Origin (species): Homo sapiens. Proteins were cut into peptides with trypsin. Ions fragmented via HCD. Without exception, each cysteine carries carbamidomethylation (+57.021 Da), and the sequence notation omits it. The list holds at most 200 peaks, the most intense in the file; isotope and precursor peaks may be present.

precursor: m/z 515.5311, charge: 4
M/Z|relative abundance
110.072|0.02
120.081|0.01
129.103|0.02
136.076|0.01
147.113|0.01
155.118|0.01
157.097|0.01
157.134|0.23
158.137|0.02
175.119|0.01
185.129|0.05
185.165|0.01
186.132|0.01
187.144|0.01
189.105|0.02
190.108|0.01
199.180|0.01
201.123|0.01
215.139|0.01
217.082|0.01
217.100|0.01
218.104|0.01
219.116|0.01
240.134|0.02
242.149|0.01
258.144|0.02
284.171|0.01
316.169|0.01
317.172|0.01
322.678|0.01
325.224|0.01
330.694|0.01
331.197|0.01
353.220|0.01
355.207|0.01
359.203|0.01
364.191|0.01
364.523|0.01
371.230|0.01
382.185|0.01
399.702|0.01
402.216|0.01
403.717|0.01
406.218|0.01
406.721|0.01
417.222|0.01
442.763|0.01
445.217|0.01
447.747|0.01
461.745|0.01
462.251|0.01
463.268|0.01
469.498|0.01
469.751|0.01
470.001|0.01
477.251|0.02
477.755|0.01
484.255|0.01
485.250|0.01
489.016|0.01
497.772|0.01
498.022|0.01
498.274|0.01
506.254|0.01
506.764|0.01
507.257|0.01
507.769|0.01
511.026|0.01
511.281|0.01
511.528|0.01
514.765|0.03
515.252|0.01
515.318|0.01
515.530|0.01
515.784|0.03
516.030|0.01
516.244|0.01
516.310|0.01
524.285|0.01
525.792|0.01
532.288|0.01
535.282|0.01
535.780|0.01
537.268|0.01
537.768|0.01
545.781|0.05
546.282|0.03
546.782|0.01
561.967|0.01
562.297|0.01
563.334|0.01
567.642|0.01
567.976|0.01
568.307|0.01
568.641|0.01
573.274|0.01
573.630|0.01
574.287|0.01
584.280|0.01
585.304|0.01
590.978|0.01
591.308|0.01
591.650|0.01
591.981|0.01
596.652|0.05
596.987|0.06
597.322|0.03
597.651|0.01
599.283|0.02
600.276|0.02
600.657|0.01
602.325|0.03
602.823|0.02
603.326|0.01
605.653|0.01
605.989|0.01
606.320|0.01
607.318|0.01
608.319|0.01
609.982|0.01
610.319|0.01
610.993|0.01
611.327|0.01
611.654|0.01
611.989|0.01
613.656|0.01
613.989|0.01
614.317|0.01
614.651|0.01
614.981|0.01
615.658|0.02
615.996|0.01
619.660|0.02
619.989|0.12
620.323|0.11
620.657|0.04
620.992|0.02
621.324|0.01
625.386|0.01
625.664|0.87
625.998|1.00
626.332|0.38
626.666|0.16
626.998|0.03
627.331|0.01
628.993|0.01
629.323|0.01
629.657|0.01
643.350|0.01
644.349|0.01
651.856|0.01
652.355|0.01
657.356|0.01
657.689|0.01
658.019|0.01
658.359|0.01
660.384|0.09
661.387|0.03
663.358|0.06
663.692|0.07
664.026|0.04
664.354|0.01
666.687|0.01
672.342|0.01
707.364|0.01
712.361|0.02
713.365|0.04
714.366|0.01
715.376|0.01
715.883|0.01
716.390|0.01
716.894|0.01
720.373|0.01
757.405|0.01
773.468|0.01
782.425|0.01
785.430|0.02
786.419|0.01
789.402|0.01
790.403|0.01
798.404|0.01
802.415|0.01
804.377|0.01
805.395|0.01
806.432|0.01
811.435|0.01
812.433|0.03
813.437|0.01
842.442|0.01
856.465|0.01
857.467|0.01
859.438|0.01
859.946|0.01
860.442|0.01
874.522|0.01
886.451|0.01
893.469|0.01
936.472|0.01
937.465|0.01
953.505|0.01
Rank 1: AISSNRQVLHFYQRSPR
Certainty: very strong
Modified residues: none
Molecular formula: C90H143N31O25
Monoisotopic mass: 2058.0871 Da
Intensity explained: 72%
Bonds covered: 11 of 16
Protein match: Fanconi anemia group M protein (FANCM, Q8IYD8)
Protein's organism: Homo sapiens
Measured neutral mass: 2058.095 Da
Ion assignments: immonium H at 110.072, immonium F at 120.081, immonium Y at 136.076, a2 at 157.134, a2 isotope at 158.137, y1 at 175.119, b2 at 185.129, b2 isotope at 186.132, internal IS at 201.123, y3 at 359.203, y8^3+ at 364.191, y8^3+ isotope at 364.523, y6^2+ at 403.717, internal SSNR at 445.217, y15^4+ at 469.498, y15^4+ isotope at 469.751, y15^4+ 2nd isotope at 470.001, y7^2+ at 477.251, y7^2+ isotope at 477.755, y16^4+ at 497.772, y16^4+ isotope at 498.022, y16^4+ 2nd isotope at 498.274, p-H2O^4+ at 511.026, p^4+ at 515.530, p^4+ isotope at 515.784, p^4+ 2nd isotope at 516.030, y8-NH3^2+ at 537.268, y8-NH3^2+ isotope at 537.768, y8^2+ at 545.781, y8^2+ isotope at 546.282, y8^2+ 2nd isotope at 546.782, b14^3+ at 567.642, b14^3+ isotope at 567.976, b14^3+ 2nd isotope at 568.307, b14^3+ 3rd isotope at 568.641, b15^3+ at 596.652, b15^3+ isotope at 596.987, b15^3+ 2nd isotope at 597.322, b15^3+ 3rd isotope at 597.651, y9^2+ at 602.325, y9^2+ isotope at 602.823, y9^2+ 2nd isotope at 603.326, y15^3+ at 625.664, y15^3+ isotope at 625.998, y15^3+ 2nd isotope at 626.332, y15^3+ 3rd isotope at 626.666, b16^3+ at 628.993, b16^3+ isotope at 629.323, b16^3+ 2nd isotope at 629.657, y10-NH3^2+ at 643.350, y10^2+ at 651.856, y10^2+ isotope at 652.355, y16^3+ at 663.358, y16^3+ isotope at 663.692, y16^3+ 2nd isotope at 664.026, y16^3+ 3rd isotope at 664.354, y11^2+ at 715.883, y11^2+ isotope at 716.390, y11^2+ 2nd isotope at 716.894, b7 at 757.405, y12-NH3^2+ at 785.430, y6-NH3 at 789.402, y6-NH3 isotope at 790.403, y6 at 806.432, b14-NH3^2+ at 842.442, b8 at 856.465, b8 isotope at 857.467, y7-NH3 at 936.472, y7 at 953.505